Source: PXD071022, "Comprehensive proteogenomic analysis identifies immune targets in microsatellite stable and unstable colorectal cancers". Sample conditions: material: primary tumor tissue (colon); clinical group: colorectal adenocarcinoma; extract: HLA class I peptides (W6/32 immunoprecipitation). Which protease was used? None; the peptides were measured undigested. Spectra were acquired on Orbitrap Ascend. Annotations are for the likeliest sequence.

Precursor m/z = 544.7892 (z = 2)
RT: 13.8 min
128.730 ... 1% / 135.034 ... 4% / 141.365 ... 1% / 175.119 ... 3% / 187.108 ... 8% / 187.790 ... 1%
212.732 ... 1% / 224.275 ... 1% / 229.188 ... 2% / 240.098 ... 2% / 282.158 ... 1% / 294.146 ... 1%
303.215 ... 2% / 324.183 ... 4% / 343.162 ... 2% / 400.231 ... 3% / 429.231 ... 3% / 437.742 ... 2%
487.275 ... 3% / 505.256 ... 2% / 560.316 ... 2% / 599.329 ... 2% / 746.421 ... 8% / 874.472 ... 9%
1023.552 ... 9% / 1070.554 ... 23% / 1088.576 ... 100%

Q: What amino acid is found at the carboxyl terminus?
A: Arginine, written R.

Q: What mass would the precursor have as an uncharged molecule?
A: 1087.564 Da = 2 × (m/z − 1.00728).

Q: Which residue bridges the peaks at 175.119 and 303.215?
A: The gap amounts to 128.096; the matching residue is lysine (K) at residue mass 128.095.

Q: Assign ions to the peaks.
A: 175.119: y1 +R | 303.215: y2 +K | 560.316: y4 +QE | 746.421: y6 +SV | 874.472: y7 +Q | 437.742: y7²⁺ | 487.275: y8²⁺ +V | 343.162: b3 +DVQ | 429.231: y7-NH3²⁺ | 187.108: a2 | 1088.576: p

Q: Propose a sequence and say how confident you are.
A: DVQSVQEKR
Conf.: confident

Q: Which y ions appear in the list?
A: y1, y2, y4, y6, y7 and y8.

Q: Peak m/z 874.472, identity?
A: That's y7 at m/z 874.472, in other words the last 7 residues (QSVQEKR), charge 1+.

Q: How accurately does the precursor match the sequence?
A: The error is +1.5 ppm, given a calculated m/z of 544.7884.